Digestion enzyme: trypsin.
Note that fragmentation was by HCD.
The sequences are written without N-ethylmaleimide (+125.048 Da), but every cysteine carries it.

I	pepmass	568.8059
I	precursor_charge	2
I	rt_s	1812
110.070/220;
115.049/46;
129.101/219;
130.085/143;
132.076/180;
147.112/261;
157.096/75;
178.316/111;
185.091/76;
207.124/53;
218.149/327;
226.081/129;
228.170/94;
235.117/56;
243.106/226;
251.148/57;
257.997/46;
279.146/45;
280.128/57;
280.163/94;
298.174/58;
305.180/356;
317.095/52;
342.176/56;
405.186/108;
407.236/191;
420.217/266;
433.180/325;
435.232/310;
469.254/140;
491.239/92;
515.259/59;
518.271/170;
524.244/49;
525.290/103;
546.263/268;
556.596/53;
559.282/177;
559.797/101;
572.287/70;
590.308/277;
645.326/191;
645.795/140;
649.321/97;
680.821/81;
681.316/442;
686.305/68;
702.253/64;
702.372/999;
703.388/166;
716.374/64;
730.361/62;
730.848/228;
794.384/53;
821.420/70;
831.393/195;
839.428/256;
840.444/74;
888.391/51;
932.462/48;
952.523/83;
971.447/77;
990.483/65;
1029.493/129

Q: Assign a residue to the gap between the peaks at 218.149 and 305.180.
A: That is a gap of 87.031, so it matches serine (S) (residue mass 87.032).

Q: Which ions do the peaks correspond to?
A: 147.112: y1, 218.149: y2, 305.180: y3, 702.372: y7, 839.428: y8, 420.217: y8 2+, 952.523: y9, 525.290: y10 2+, 185.091: b2, 298.174: b3, 435.232: b4, 990.483: b10, 129.101: y1-H2O, 130.085: y1-NH3, 821.420: y8-H2O, 280.163: b3-H2O, 157.096: a2, 407.236: a4, 559.797: prec-H2O 2+, 207.124: int. HP-CO, 235.117: int. HP, 251.148: int. LH, 110.070: imm(H)

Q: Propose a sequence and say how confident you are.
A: SPLHPSNVSAK (confidence 99%)

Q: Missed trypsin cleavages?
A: No, none.

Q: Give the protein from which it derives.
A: methylisocitrate lyase (FGENESH: predicted gene_5.362, A0A0K3CIB4, Rhodotorula toruloides), residues 988 to 998; number of other genes with the same peptide: 1.

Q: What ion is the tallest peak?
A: That's y7 at m/z 702.372, in other words the last 7 residues (PSNVSAK), charge 1+.